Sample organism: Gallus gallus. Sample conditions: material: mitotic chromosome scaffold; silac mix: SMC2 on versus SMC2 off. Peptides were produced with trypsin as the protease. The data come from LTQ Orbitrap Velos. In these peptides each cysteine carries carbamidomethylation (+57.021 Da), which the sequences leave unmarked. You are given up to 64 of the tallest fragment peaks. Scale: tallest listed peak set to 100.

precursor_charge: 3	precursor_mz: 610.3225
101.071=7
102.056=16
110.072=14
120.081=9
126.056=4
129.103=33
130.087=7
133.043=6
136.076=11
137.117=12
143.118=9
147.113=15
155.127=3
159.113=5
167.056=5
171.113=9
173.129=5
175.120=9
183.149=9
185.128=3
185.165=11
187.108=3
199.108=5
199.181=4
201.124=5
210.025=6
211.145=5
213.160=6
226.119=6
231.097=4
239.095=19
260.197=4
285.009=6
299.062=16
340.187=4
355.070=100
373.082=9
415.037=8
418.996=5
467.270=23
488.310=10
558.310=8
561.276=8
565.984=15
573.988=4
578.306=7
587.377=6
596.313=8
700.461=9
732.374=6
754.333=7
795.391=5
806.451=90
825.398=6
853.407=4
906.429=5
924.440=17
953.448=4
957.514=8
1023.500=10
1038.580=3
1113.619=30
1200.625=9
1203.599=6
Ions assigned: 155.13 -> y1 +K[Label:13C(6)15N(2)], 467.27 -> y4 +PQS, 596.31 -> y5 +E, 806.45 -> y7 +PI, 171.11 -> b2 +AV, 795.39 -> b7, 924.44 -> b8 +E, 1023.50 -> b9 +V, 137.12 -> y1-H2O, 578.31 -> y5-H2O, 906.43 -> b8-H2O, 143.12 -> a2, 340.19 -> internal PIE, 101.07 -> immonium Q, 102.06 -> immonium E
Sequence: AVK[Label:13C(6)15N(2)]EETEEVPIEPQSK[Label:13C(6)15N(2)] - 90%
Molecular formula: C66[13C]12H129N15[15N]4O30; Precursor mass error: +1.1 ppm; Matched intensity: 31%; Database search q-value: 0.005